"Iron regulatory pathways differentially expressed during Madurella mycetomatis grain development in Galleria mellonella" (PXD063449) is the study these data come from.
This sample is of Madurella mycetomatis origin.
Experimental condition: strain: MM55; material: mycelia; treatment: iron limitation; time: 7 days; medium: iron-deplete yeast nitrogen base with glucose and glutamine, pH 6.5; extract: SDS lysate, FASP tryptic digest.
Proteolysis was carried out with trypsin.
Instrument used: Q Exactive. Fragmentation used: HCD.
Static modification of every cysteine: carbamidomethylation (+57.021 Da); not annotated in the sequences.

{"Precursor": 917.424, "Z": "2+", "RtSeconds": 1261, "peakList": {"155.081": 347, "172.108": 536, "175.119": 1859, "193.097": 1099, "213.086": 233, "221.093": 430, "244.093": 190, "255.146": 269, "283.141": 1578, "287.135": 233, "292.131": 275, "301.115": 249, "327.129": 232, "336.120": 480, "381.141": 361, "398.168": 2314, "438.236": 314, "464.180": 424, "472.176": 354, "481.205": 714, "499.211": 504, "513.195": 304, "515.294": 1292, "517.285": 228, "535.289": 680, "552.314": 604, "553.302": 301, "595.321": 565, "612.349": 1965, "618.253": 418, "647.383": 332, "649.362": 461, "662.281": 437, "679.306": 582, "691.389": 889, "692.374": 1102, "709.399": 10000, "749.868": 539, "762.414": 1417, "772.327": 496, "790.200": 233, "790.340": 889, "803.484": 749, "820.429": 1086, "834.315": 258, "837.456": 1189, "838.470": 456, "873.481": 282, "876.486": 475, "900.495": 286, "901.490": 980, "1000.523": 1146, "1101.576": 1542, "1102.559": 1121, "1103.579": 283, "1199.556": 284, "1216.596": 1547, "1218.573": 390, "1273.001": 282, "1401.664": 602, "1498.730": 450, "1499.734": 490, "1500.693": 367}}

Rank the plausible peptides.
GYDPGQDTYQPPPKDR
Match confidence: confident

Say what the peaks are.
155.081: int PG
175.119: y_1
193.097: a_2
213.086: int DP
221.093: b_2
244.093: int QD
283.141: int PGQ
292.131: int YQ
301.115: int GQD
336.120: b_3
398.168: int DPGQ
438.236: int PPKD
515.294: y_4
535.289: int PPPKD
595.321: y_5-NH3
612.349: y_5
618.253: b_6
662.281: int PGQDTY
691.389: y_6-H2O
692.374: y_6-NH3
709.399: y_6
749.868: y_13^2
820.429: y_7-NH3
837.456: y_7
1000.523: y_8
1101.576: y_9
1216.596: y_10
1498.730: y_13
1499.734: y_13 isotope